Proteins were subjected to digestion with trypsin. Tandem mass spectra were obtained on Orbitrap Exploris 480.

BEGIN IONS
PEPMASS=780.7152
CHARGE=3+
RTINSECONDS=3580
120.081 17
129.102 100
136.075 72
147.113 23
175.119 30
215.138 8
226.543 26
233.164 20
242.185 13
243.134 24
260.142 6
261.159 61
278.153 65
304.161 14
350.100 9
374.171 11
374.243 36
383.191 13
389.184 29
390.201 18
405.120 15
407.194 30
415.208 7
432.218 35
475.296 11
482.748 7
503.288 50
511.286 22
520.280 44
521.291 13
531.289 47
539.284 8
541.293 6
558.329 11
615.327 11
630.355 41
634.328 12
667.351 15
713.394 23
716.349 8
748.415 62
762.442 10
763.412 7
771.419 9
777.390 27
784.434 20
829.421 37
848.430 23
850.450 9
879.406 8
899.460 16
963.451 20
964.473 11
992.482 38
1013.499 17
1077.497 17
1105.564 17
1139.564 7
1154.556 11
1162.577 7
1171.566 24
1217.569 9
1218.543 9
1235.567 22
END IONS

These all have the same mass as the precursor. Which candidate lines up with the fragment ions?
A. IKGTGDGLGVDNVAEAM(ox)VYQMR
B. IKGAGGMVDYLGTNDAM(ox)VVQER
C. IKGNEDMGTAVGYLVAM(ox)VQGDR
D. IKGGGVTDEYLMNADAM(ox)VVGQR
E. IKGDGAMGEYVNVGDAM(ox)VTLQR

Candidate B.

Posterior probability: 99%
Annotated peaks: [(136.075, "Y immonium"), (175.119, "y1"), (242.185, "b2"), (304.161, "y2"), (432.218, "y3"), (531.289, "y4"), (615.327, "b7"), (630.355, "y5"), (713.394, "y6-CH4SO"), (777.390, "y6"), (784.434, "y7-CH4SO"), (829.421, "b9"), (848.430, "y7"), (899.460, "y8-CH4SO"), (963.451, "y8"), (992.482, "b10"), (1013.499, "y9-CH4SO"), (1077.497, "y9"), (1105.564, "b11"), (1162.577, "b12"), (1171.566, "y11-CH4SO"), (1218.543, "y11-NH3"), (1235.567, "y11")]